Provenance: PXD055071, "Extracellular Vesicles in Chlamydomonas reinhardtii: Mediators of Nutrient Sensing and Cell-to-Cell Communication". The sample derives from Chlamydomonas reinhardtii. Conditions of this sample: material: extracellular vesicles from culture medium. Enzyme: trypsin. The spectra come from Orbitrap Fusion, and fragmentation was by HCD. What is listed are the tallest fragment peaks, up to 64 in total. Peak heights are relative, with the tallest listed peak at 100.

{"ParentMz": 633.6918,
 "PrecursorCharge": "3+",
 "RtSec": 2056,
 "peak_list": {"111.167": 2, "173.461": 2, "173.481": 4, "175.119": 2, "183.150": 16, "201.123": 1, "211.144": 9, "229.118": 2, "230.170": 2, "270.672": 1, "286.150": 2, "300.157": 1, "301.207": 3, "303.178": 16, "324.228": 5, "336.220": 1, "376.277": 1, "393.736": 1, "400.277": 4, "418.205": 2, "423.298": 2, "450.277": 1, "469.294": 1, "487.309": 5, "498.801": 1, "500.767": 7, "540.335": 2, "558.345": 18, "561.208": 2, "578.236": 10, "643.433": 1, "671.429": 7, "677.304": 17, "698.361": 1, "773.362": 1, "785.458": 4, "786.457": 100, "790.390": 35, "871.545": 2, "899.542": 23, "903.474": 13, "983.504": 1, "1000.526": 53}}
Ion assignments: [(175.119, "y1"), (303.178, "y2"), (418.205, "y3"), (578.236, "y4"), (677.304, "y5"), (790.390, "y6"), (903.474, "y7"), (1000.526, "y8"), (500.767, "y8^2"), (301.207, "b1"), (400.277, "b2"), (487.309, "b3"), (558.345, "b4"), (671.429, "b5"), (786.457, "b6"), (899.542, "b7"), (286.150, "y2-NH3"), (561.208, "y4-NH3"), (773.362, "y6-NH3"), (983.504, "y8-NH3"), (469.294, "b3-H2O"), (540.335, "b4-H2O"), (643.433, "a5"), (871.545, "a7"), (183.150, "internal-IP-CO"), (201.123, "internal-LD-CO"), (211.144, "internal-IP"), (229.118, "internal-LD"), (300.157, "internal-ALD"), (324.228, "internal-IPI"), (423.298, "internal-PILV"), (230.170, "tag ion")]
Putative peptide: [TMT6plex]-AVSALDIPILVC[Carbamidomethyl]DQR
Confidence: 0.99
Modifications: a TMT 6/10/11-plex tag on the N-terminus and carbamidomethylation on C12; Molecular formula: C80[13C]4H144N21[15N]O25S; Monoisotopic mass: 1898.0498 Da; Mass error: +2.0 ppm; Intensity explained: 95%; Bond coverage: 14 of 14; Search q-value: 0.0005; Observed mass: 1898.054 Da; Order not shown by the fragments: none